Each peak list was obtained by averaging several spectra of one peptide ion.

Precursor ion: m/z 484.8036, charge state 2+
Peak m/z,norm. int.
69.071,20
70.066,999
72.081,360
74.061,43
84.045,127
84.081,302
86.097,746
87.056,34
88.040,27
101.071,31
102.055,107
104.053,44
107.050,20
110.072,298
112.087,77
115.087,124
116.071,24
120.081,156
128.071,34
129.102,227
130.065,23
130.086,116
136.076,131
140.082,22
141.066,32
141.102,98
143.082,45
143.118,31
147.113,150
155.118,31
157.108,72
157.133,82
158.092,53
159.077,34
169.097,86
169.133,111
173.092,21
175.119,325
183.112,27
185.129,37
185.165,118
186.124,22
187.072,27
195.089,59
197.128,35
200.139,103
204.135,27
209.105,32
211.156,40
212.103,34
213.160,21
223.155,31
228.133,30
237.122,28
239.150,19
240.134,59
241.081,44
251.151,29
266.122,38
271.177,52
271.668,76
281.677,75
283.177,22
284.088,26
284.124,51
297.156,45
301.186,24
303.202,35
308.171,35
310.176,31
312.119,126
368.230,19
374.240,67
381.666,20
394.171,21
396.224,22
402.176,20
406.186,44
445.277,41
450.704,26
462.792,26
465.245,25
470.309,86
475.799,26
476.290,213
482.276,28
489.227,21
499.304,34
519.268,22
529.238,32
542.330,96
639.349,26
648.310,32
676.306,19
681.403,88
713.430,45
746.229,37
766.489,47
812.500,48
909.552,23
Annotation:
70.066 immonium P
72.081 immonium V
74.061 immonium T
86.097 immonium L/I
87.056 immonium N
112.087 immonium R-NH3
157.108 y1-H2O
158.092 y1-NH3
175.119 y1
239.150 b2-NH3
271.177 y2-NH3
470.309 b4
475.799 precursor-H2O^2
476.290 precursor-NH3^2
482.276 y4-NH3
499.304 y4
681.403 b6
713.430 y6
812.500 y7
ID: RVTLPNIR
Match probability: 0.99
Modifications: none
Monoisotopic mass: 967.5927 Da
Share of listed intensity explained: 42%
Cleavages seen: 5 of 7
Source protein: Sulfate transport system permease protein CysW (cysW, P0AEB0)
Organism: Escherichia coli
Order not shown by the fragments: T3-L4, P5-N6

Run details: Sample species: Escherichia coli. The fragmentation method was HCD.